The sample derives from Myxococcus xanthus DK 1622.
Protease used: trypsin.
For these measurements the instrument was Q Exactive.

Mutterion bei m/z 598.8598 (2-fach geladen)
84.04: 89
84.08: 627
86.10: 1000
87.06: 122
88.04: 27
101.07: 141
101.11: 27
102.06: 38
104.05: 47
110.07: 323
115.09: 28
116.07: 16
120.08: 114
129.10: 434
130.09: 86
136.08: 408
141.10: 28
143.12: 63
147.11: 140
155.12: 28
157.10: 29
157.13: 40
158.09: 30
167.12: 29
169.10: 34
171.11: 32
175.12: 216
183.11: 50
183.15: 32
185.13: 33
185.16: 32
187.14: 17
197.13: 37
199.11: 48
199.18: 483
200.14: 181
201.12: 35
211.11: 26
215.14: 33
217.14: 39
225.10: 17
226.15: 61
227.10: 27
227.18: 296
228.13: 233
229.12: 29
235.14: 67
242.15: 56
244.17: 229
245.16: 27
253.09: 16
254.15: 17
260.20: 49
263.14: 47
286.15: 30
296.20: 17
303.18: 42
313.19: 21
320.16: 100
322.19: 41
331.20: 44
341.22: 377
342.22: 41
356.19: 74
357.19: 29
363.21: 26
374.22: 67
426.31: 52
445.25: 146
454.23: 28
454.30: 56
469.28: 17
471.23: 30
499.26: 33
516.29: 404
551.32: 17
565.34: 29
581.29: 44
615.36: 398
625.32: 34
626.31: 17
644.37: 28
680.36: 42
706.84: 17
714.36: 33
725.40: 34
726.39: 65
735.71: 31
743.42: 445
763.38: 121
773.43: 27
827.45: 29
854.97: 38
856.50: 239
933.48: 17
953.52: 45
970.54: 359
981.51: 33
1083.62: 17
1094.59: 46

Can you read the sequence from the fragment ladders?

The precursor's neutral mass is 1195.705 Da, given m/z 598.8598 and charge 2+.

y-ion ladder, read starting at the C-terminus, from H2O plus a proton (19.018):
y1 175.12: +156.10 = R
y2 303.18: +128.06 = Q
y3 374.22: +71.04 = A
y4 445.25: +71.03 = A
y5 516.29: +71.04 = A
y6 615.36: +99.07 = V
y7 743.42: +128.06 = Q
y8 856.50: +113.08 = L/I
y9 970.54: +114.04 = N
Taking the last y ion from MH+ leaves 226.17 = perhaps L/I + L/I

Beginning at a proton (1.007), read the b ions from the N-terminus:
b2 227.18: +226.17 = perhaps L/I + L/I
b3 341.22: +114.04 = N
b4 454.30: +113.08 = L/I

The steps fix [226.17]NLQVAAAQR, where a mass stands for residues that they leave open. I and L are not distinguished.

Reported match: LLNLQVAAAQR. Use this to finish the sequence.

LL accounts for the 226.17 gap (calc. 226.168).
The peptide's calculated mass is 1195.704 Da.

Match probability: 99%
Peak assignments: [(86.10, "immonium L/I"), (199.18, "a2"), (743.42, "y7"), (516.29, "y5"), (615.36, "y6"), (341.22, "b3"), (970.54, "y9"), (227.18, "b2"), (856.50, "y8"), (228.13, "int LN"), (175.12, "y1"), (200.14, "int LN-CO"), (445.25, "y4"), (101.07, "immonium Q"), (87.06, "immonium N"), (84.04, "immonium Q-NH3"), (356.19, "int NLQ"), (374.22, "y3"), (726.39, "y7-NH3"), (143.12, "int VA-CO"), (242.15, "int LQ"), (454.30, "b4"), (426.31, "a4"), (953.52, "y9-NH3"), (303.18, "y2"), (499.26, "y5-NH3"), (171.11, "int VA"), (286.15, "y2-NH3"), (158.09, "y1-NH3"), (357.19, "y3-NH3"), (565.34, "b5-NH3"), (313.19, "int VAAA"), (469.28, "int LNLQ")]